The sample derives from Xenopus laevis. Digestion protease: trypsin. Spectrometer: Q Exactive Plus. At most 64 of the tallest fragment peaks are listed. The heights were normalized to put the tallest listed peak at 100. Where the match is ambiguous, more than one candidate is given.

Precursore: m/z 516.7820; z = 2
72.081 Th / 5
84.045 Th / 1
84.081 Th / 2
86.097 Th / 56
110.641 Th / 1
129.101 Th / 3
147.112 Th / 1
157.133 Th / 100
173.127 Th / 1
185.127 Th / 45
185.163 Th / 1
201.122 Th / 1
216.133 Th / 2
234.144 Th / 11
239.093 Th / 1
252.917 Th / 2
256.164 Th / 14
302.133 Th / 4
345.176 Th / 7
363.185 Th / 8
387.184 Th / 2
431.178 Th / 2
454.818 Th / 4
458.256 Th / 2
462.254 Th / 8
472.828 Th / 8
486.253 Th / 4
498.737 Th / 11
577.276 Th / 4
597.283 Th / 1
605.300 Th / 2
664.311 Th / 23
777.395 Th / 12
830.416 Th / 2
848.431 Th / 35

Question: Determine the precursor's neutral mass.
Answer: 1031.549 Da, from (m/z − 1.00728) × 2.

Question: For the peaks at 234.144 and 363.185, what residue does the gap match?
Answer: With a residue mass of 129.043, glutamate (E) matches the gap of 129.041.

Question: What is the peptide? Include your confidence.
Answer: AIALSDVESK
Confidence: very strong

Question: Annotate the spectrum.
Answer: 72.08 [imm(V)] | 84.05 [imm(E-H2O)] | 84.08 [imm(K-NH3)] | 86.10 [imm(L/I)] | 129.10 [y(1)-H2O] | 147.11 [y(1)] | 157.13 [a(2)] | 173.13 [internal LS-CO] | 185.13 [b(2)] | 201.12 [internal LS] | 216.13 [y(2)-H2O] | 234.14 [y(2)] | 256.16 [b(3)] | 302.13 [internal SDV] | 345.18 [y(3)-H2O] | 363.19 [y(3)] | 387.18 [internal ALSD] | 431.18 [internal SDVE] | 462.25 [y(4)] | 577.28 [y(5)] | 664.31 [y(6)] | 777.40 [y(7)] | 830.42 [y(8)-H2O] | 848.43 [y(8)]